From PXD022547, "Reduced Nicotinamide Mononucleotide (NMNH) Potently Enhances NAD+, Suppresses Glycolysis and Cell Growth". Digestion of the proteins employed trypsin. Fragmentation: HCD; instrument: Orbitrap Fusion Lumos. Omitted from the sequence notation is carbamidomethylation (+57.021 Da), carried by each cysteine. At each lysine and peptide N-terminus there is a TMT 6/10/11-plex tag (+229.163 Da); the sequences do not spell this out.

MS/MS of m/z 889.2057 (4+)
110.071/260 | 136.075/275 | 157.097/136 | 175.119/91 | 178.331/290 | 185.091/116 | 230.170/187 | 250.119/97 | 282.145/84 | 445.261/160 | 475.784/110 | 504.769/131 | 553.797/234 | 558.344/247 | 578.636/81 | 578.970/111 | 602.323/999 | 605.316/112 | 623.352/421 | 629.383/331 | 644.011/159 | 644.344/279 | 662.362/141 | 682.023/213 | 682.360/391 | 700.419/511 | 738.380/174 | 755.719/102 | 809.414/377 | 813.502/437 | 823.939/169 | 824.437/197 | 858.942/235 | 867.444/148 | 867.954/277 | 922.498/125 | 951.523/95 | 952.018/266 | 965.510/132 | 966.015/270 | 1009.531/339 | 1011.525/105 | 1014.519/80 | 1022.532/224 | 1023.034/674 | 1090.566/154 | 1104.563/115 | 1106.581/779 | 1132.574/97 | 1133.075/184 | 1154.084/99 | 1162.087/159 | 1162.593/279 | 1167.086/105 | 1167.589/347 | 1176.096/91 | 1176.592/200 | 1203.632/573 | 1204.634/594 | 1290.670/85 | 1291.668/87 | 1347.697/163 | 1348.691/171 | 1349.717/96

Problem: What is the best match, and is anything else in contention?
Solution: GSALAALHCGRPPESPVNYGSPPSIADTLFSR
Estimated confidence: 99%
Competing matches: none

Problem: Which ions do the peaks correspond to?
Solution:
immonium H: 110.071
immonium Y: 136.075
internal SP-CO: 157.097
y1: 175.119
internal SP: 185.091
intact tag: 230.170
internal SPP: 282.145
b3: 445.261
b8^2: 475.784
y10^2: 553.797
b4: 558.344
b15^3: 578.636
b15^3 isotope: 578.970
y11^2: 602.323
y5: 623.352
b5: 629.383
b17^3: 644.011
b17^3 isotope: 644.344
b11^2: 662.362
b18^3: 682.023
b18^3 isotope: 682.360
b6: 700.419
y6: 738.380
y7: 809.414
b7: 813.502
b14^2: 823.939
b14^2 isotope: 824.437
b15-NH3^2: 858.942
b15^2: 867.444
y8: 922.498
b17^2: 965.510
b17^2 isotope: 966.015
y9: 1009.531
b18^2: 1022.532
y10: 1106.581
b20^2: 1132.574
b20^2 isotope: 1133.075
b21-H2O^2: 1167.086
b21-NH3^2: 1167.589
b21^2: 1176.096
b21^2 isotope: 1176.592
y11: 1203.632
y11 isotope: 1204.634
y12: 1290.670
y12 isotope: 1291.668
y13: 1347.697
y13 isotope: 1348.691

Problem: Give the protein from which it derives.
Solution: PH-interacting protein (PHIP, Q8WWQ0), residues 122 to 153.

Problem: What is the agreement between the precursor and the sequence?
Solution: m/z calculated: 889.2069. Resulting error: -1.4 ppm.